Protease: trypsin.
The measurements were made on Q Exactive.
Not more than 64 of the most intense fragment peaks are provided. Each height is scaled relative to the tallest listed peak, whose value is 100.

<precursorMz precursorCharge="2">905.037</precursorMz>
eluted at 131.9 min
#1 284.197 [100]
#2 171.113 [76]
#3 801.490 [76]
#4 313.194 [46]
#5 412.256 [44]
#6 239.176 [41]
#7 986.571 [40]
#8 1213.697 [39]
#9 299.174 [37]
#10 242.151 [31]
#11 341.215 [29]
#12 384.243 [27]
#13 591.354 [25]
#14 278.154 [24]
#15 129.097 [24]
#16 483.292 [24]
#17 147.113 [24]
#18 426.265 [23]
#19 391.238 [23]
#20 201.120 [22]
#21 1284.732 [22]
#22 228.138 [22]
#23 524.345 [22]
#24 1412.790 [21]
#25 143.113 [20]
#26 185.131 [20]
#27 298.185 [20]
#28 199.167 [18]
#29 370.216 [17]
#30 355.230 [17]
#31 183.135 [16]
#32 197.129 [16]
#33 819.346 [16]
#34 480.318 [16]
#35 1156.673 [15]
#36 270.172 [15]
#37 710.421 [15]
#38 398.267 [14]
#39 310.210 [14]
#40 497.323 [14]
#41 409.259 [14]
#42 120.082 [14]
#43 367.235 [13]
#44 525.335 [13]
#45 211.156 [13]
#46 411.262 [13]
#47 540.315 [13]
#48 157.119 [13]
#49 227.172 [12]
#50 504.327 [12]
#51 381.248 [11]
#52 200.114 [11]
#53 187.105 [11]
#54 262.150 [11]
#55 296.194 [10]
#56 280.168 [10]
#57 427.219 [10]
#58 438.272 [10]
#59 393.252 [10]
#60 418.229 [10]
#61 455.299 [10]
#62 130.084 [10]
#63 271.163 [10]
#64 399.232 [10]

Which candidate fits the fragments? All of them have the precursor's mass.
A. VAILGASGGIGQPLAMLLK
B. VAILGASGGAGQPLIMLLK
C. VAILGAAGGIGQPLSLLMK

Option C. b and y ions that find a matching peak: 7 for A, 7 for B and 15 for C.

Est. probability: 99%
Annotation: 284.197: b3, 171.113: b2, 801.490: y7, 986.571: y9, 1213.697: y12, 299.174: int(IGQ), 242.151: int(LGA), 591.354: y5, 278.154: y2, 147.113: y1, 391.238: y3, 1284.732: y13, 524.345: int(PLSLL), 1412.790: y15, 1156.673: y11, 710.421: b9, 525.335: b6, 411.262: int(PLSL), 504.327: y4, 130.084: y1-NH3